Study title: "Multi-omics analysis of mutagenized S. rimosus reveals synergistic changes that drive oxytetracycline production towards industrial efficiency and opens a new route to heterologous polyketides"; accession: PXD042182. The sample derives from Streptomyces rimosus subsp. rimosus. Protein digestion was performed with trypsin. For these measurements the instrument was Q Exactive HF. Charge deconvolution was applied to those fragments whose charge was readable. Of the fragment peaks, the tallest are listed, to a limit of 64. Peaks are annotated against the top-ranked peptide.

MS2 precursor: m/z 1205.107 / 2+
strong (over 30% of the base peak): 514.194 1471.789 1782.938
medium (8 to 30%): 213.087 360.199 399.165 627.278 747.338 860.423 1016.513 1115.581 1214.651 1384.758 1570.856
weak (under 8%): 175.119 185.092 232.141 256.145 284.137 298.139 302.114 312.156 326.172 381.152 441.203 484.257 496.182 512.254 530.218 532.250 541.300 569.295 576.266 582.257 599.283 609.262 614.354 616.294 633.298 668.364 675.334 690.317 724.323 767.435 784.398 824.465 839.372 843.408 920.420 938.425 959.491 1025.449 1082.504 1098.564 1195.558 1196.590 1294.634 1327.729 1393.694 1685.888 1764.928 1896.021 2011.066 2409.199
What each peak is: y1 175.119; a2 185.092; b2 213.087; y2 232.141; int PW-CO 256.145; int PW 284.137; int WD 302.114; int PDV 312.156; int DLP 326.172; y3 360.199; b3-H2O 381.152; b3 399.165; b4-H2O 496.182; int PWDL 512.254; b4 514.194; y5 532.250; int PDVSGL 569.295; a5 599.283; b5-H2O 609.262; b5 627.278; y6 633.298; y7 690.317; y8 747.338; y9 860.423; b8-H2O 920.420; b8 938.425; y10 959.491; y11 1016.513; b9 1025.449; y12-NH3 1098.564; y12 1115.581; b11 1195.558; precursor-NH3²⁺ 1196.590; y13 1214.651; b12 1294.634; y14 1327.729; y15 1384.758; b13 1393.694; y16 1471.789; y17 1570.856; y18 1685.888; y19-H2O 1764.928; y19 1782.938; y20 1896.021; precursor 2409.199
First choice: DPWDLPDVSGLVVGVLGGTGDQGR, very high, 99%
Modifications: none
Chemical formula: C105H165N29O36
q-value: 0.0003
Source protein: Prephenate dehydrogenase (SRIMR7_29640, A0ABY3Z7M9)
Residues: 29-52
Species: Streptomyces rimosus
Measured neutral mass: 2408.199 Da
Stretches of unproven order: D1-P2, G20-D21